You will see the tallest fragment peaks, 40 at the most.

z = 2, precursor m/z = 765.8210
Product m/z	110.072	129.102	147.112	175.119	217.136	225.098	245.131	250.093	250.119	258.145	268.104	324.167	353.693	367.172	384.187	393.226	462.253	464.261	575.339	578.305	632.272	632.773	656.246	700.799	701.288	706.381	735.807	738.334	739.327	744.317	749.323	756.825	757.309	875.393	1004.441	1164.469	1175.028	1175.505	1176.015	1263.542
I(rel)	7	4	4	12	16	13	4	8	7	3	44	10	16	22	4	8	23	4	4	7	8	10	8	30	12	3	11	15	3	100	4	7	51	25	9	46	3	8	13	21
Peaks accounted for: y1 +R at 175.119; y3 +AF at 393.226; y4 +A at 464.261; y5 +N at 578.305; y6 +C[+57.0215] at 738.334; y7 +H at 875.393; y8 +E at 1004.441; y9 +C[+57.0215] at 1164.469; y10 +V at 1263.542; y10++ at 632.272; y11++ +H at 700.799; b2 +[+43.0058]-SH at 268.104; b3 +V at 367.172; b5 +C[+57.0215]E at 656.246; b2-H2O at 250.093; prec-NH3++ at 757.309; Imm-H at 110.072; y10++ isotope at 632.773
Possible sequences: {"[+43.0058]-SHVC[+57.0215]EHC[+57.0215]NAAFR": "near certain, 99%"}
Modified residues: carbamylation on the N-terminus, carbamidomethylation on C4 and carbamidomethylation on C7
Molecular formula: C61H91N23O20S2
Calculated monoisotopic mass: 1529.6252 Da
Precursor mass error: +1.5 ppm
Backbone bonds with an ion: 10 of 11
Source protein: Zinc finger protein 148 (ZNF148, Q9UQR1)
Residues whose order the peaks leave open: A10-F11

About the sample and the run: Organism(s): Homo sapiens. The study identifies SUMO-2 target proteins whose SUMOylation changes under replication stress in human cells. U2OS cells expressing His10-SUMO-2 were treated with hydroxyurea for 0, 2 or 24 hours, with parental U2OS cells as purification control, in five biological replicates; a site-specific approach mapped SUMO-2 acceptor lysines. Enzymatic digestion was performed using trypsin. Fragmented using HCD.